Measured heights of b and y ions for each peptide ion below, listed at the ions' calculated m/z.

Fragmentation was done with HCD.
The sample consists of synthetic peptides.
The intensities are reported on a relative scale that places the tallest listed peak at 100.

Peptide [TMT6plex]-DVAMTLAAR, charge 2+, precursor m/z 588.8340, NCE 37
175.119 100 y1+
246.156 9 y2+
317.193 8 y3+
345.197 67 b1+
430.277 8 y4+
444.266 28 b2+
515.303 50 b3+
531.325 10 y5+
646.343 56 b4+
662.365 13 y6+
733.403 33 y7+
747.391 87 b5+
832.471 77 y8+
860.475 33 b6+
931.512 30 b7+
1002.549 13 b8+

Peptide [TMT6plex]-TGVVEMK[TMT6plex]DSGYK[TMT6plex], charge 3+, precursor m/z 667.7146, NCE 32
331.218 19 b1+
376.276 23 y1+
388.239 10 b2+
487.308 22 b3+
539.339 5 y2+
578.342 12 y6++
586.376 14 b4+
596.361 10 y3+
602.362 25 b7++
643.863 44 y7++
659.876 100 b8++
683.393 68 y4+
703.392 12 b9++
708.384 17 y8++
715.419 25 b5+
731.902 8 b10++
757.918 35 y9++
798.419 18 y5+
807.452 9 y10++
813.434 12 b11++
835.963 47 y11++
846.459 7 b6+

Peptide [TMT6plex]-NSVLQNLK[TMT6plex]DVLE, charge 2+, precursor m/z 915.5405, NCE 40
148.060 1 y1+
344.213 36 b1+
431.245 61 b2+
473.295 7 y6++
530.314 54 b3+
643.398 35 b4+
678.424 10 b8++
700.422 12 y10++
735.938 100 b9++
771.456 36 b5+
785.472 13 b10++
832.498 14 y5+
842.014 4 b11++
885.499 29 b6+
945.582 7 y6+
998.583 11 b7+
1059.625 9 y7+
1187.683 5 y8+
1300.767 7 y9+
1399.836 2 y10+
1486.868 2 y11+

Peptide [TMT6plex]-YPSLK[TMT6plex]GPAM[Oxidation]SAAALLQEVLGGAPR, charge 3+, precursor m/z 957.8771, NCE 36
175.119 7 y1+
272.172 14 y2+
393.234 75 b1+
400.230 4 y4+
457.252 18 y5+
524.334 21 b5++
552.845 18 b6++
570.336 14 y6+
577.318 4 b3+
601.371 4 b7++
636.889 25 b8++
669.404 21 y7+
690.402 7 b4+
710.407 11 b9++
753.923 7 b10++
789.442 14 b11++
798.447 18 y8+
824.960 21 b12++
860.479 29 b13++
917.021 25 b14++
926.505 36 y9+
973.563 14 b15++
1037.592 7 b16++
1039.589 39 y10+
1047.660 7 b5+
1091.614 4 y20++
1102.114 7 b17++
1104.682 4 b6+
1151.648 4 b18++
1152.674 25 y11+
1208.190 100 b19++
1223.711 29 y12+
1240.199 36 y23++
1294.748 29 y13+
1365.785 18 y14+
1452.817 14 y15+

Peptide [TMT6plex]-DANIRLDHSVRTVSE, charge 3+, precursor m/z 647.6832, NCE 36
148.060 4 y1+
235.092 8 y2+
345.197 6 b1+
400.235 10 b5++
416.234 1 b2+
457.738 3 y8++
514.290 100 b7++
530.277 9 b3+
582.820 4 b8++
591.310 1 y5+
626.336 6 b9++
643.361 5 b4+
675.870 3 b10++
690.378 3 y6+
777.410 8 y7+
798.926 10 y14++
914.469 35 y8+
1029.496 3 y9+
1142.580 3 y10+

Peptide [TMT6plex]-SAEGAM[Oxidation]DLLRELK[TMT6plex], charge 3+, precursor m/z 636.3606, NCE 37
317.202 13 b1+
376.276 26 y1+
387.755 4 y4++
388.239 9 b2+
444.297 5 y5++
489.360 19 y2+
500.839 100 y6++
517.282 19 b3+
558.353 8 y7++
574.303 11 b4+
618.402 26 y3+
645.341 22 b5+
695.900 2 y10++
709.861 1 b11++
774.503 1 y4+
795.940 2 y12++
907.403 15 b7+
1020.487 2 b8+
1531.799 5 b12+